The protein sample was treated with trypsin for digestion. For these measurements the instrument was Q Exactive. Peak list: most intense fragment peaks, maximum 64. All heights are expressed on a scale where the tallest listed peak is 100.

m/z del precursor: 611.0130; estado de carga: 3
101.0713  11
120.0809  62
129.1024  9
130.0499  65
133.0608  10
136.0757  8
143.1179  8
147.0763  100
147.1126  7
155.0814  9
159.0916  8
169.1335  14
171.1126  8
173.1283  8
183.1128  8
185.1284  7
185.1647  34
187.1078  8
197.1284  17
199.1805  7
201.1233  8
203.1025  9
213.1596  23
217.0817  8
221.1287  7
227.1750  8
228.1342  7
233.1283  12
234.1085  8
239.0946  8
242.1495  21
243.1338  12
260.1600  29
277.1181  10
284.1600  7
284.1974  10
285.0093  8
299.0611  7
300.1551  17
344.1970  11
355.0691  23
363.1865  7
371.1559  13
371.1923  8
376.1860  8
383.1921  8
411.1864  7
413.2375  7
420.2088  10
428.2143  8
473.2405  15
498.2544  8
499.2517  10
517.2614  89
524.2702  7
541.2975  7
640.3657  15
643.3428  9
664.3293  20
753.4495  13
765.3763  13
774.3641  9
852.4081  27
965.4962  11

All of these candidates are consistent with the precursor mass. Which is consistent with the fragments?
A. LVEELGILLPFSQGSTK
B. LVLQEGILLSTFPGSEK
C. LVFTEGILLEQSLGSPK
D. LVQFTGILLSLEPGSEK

Option B: LVLQEGILLSTFPGSEK. Ion types: b and y; matched: 2 for A, 12 for B, 2 for C and 5 for D.

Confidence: high
Peak annotations: Q immonium 101.0713 | F immonium 120.0809 | y1-18 129.1024 | y1 147.1126 | a2 185.1647 | b2 213.1596 | int GIL 284.1974 | int EGI 300.1551 | y3 363.1865 | int PGSE 371.1559 | int LQE 371.1923 | y7(2+) 383.1921 | int EGIL 413.2375 | y4 420.2088 | int LQEG 428.2143 | y5-18 499.2517 | y5 517.2614 | b6 640.3657 | y6 664.3293 | b7 753.4495 | y7 765.3763 | y8 852.4081 | y9 965.4962